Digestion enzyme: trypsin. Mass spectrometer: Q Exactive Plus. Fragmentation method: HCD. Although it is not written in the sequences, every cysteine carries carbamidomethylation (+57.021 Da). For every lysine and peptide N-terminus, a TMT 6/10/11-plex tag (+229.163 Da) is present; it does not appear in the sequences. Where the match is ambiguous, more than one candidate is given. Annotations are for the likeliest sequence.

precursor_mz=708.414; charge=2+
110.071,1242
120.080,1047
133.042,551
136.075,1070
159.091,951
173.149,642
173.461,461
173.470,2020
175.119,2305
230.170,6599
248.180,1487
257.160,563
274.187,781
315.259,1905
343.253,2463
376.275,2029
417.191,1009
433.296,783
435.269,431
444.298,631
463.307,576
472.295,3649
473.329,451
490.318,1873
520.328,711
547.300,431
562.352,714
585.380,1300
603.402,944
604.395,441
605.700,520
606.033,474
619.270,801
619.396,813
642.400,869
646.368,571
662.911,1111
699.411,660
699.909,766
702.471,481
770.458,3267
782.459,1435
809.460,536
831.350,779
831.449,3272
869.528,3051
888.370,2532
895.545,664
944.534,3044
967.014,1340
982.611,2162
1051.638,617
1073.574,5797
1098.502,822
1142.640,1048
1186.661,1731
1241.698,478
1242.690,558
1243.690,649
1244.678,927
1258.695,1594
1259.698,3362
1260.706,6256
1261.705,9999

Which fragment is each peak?
133.042 immonium C(cam), 175.119 y1, 230.170 whole tag, 257.160 y2-NH3, 274.187 y2, 315.259 a1, 343.253 b1, 417.191 y3-NH3, 444.298 a2, 472.295 b2, 547.300 y4, 585.380 b3, 642.400 b4, 646.368 y5, 699.411 parent-H2O 2+, 699.909 parent-H2O 2+ isotope, 770.458 b5, 831.449 y7, 869.528 b6, 944.534 y8, 982.611 b7, 1073.574 y9, 1142.640 b8

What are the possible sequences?
IEIGQVLCVR (99%)

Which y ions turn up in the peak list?
y1, y2, y4, y5, y7, y8 and y9.

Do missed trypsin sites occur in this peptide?
It has none.